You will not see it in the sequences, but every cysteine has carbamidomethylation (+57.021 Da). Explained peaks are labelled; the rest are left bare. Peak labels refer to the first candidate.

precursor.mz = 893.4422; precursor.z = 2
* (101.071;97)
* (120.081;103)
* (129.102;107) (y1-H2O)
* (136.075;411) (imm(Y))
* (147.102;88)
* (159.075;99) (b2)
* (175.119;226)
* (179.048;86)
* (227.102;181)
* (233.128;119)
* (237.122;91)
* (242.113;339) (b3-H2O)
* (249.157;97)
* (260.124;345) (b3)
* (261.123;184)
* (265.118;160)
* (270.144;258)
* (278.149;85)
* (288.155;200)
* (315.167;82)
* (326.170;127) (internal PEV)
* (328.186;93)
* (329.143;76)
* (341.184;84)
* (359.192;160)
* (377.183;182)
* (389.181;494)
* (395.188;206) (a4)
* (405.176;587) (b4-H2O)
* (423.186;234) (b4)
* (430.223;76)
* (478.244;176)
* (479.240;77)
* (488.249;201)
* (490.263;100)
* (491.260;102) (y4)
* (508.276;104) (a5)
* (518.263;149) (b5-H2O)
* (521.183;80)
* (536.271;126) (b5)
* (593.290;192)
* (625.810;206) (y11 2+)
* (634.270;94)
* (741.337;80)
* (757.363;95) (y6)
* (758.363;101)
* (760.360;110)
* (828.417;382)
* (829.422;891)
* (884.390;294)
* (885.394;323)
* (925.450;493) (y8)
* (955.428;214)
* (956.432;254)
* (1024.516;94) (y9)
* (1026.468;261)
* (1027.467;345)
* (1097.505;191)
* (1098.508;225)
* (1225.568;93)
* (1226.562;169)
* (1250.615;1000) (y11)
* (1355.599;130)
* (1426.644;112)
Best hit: SATYLPEVPAHEGWTK
Confidence: secure
Alternatives: -
Molecular formula: C82H120N20O25; Share of listed intensity explained: 37%; Bond coverage: 8 of 15; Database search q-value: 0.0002; Protein: Uncharacterized protein At2g38710 (At2g38710, Q9ZVJ2); Location: 133-148; Organism: Arabidopsis thaliana; Stretches of unproven order: S1-A2, P6-E7, P9-A10, H11-E12, G13-K16

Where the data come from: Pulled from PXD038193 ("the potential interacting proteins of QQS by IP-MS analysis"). The sample analysed here came from Arabidopsis thaliana. Proteolysis: trypsin. The spectra come from LTQ, and fragmentation was by HCD.